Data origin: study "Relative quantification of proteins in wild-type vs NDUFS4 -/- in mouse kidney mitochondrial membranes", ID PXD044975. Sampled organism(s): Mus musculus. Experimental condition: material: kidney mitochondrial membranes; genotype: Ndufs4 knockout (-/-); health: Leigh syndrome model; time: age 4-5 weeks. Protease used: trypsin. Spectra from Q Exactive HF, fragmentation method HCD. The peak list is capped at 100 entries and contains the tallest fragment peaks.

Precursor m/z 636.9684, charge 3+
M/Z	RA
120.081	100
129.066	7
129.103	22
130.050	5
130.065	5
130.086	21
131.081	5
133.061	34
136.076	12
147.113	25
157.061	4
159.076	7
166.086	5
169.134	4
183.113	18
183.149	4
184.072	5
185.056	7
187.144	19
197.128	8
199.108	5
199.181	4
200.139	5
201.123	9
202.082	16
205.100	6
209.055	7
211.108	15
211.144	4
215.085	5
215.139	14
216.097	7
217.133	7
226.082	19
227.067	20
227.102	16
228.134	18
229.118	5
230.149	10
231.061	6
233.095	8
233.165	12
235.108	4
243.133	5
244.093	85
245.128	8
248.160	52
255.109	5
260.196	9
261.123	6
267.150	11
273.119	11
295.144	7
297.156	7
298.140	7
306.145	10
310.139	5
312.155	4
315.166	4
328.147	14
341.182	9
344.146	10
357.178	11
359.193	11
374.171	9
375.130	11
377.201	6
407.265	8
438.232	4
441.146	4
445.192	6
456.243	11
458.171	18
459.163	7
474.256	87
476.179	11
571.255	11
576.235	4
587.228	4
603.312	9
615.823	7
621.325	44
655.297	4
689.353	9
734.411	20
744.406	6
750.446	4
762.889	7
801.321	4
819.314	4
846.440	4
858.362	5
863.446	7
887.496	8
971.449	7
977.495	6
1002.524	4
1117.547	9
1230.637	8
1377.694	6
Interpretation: DQMTIDDLNEIFPETK
Chance of being right: 0.99
Molecular formula: C82H129N19O31S
Monoisotopic mass: 1907.8823 Da
Neutral mass: 1907.883 Da
Peak labels:
y1 +K 147.113
y2 +T 248.160
y3 +E 377.201
y4 +P 474.256
y5 +F 621.325
y6 +I 734.411
y7 +E 863.446
y8 +N 977.495
y10(2+) +DL 603.312
b2 +DQ 244.093
b3 +M 375.130
b4 +T 476.179
b7 +IDD 819.314
y1-18 129.103
y1-17 130.086
y2-18 230.149
y3-18 359.193
y4-18 456.243
y4-17(2+) 229.118
y7-17 846.440
b2-18 226.082
b2-17 227.067
b4-18 458.171
b4-17 459.163
b5-18 571.255
b7-18 801.321
a2 216.097
int. TI-28 187.144
int. TI-18 197.128
int. PE-28 199.108
int. LN-28 200.139
int. MT-28 205.100
int. MT-18 215.085
int. TI 215.139
int. FP-28 217.133
int. PE 227.102
int. LN 228.134
int. DD 231.061
int. MT 233.095
int. EI 243.133
int. FP 245.128
int. IDD 344.146
int. LNE 357.178
int. FPE 374.171
int. TIDD 445.192
imm. F 120.081